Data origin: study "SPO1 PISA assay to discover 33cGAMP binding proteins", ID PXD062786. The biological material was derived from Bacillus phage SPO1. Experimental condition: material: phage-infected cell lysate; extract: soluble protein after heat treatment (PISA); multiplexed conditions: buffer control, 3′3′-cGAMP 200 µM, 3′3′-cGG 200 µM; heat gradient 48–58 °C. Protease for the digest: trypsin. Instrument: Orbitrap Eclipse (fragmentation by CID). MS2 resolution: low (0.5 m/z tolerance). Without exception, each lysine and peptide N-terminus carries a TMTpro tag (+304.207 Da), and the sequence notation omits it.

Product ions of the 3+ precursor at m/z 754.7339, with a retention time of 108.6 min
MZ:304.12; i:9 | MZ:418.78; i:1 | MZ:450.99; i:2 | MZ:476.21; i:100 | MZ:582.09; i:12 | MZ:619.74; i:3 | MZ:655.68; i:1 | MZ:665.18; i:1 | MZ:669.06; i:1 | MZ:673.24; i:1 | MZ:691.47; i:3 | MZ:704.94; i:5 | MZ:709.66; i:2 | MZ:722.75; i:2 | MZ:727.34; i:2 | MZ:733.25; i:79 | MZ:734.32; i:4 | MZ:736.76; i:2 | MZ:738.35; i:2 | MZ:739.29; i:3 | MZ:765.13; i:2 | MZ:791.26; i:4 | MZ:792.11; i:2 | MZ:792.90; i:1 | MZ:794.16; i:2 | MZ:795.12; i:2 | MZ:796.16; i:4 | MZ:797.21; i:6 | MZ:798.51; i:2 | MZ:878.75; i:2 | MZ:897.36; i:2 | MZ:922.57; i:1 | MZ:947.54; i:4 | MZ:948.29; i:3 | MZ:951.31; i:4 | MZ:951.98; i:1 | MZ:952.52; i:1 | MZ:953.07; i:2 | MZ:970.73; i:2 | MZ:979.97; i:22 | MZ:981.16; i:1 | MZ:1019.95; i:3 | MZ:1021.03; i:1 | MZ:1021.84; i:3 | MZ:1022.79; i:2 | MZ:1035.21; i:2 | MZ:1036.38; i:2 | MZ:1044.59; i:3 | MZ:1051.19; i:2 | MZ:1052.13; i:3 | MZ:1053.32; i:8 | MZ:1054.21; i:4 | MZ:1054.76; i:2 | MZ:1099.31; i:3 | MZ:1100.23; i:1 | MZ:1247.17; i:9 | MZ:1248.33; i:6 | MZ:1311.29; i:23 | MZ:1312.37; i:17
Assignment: KVDPDM(ox)VLAYSDER
Chance of being right: 99%
Modifications: oxidation on M6
Formula: C86[13C]14H162N20[15N]4O32S
Calculated mass: 2261.1859 Da
Intensity explained: 51%
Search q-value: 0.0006
Source protein: Gp36.3 (36.3, B6V2H5)
Position in protein: 30-43
Protein's organism: Bacillus phage
Neutral mass: 2261.180 Da
Interpreted peaks:
| m/z | ion |
|---|---|
| 476.21 | b3 2+ |
| 1311.29 | y11 |
| 979.97 | b12 2+ |
| 1312.37 | y11 iso1 |
| 582.09 | b5 2+ |
| 304.12 | y2 |
| 797.21 | b9 2+ |
| 951.31 | b3 |
| 1099.31 | y9 |
| 1044.59 | b13 2+ |
| 878.75 | b10 2+ |
| 1100.23 | y9 iso1 |